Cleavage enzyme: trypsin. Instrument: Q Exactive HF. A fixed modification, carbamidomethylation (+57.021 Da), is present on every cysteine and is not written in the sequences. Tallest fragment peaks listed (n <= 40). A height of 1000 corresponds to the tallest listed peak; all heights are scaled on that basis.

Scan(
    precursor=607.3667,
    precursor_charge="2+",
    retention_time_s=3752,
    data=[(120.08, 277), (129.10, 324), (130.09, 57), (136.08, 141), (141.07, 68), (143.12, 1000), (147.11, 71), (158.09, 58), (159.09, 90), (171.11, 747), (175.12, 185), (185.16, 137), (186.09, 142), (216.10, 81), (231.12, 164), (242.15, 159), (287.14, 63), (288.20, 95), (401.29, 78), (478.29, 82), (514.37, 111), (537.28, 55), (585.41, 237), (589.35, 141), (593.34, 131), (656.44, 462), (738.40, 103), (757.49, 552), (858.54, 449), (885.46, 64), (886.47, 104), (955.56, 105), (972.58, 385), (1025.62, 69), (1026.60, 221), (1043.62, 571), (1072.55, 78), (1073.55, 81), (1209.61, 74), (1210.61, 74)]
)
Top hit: AVANTTAALILR - high, 99%
Modifications: none; Mass error: -0.1 ppm; Bond coverage: 10 of 11
Peak identities: 143.12 = a2; 158.09 = y1-NH3; 171.11 = b2; 175.12 = y1; 186.09 = int AN; 216.10 = int NT; 242.15 = b3; 287.14 = int ANT; 288.20 = y2; 401.29 = y3; 478.29 = y9-NH3++; 514.37 = y4; 585.41 = y5; 656.44 = y6; 757.49 = y7; 858.54 = y8; 955.56 = y9-NH3; 972.58 = y9; 1025.62 = y10-H2O; 1026.60 = y10-NH3; 1043.62 = y10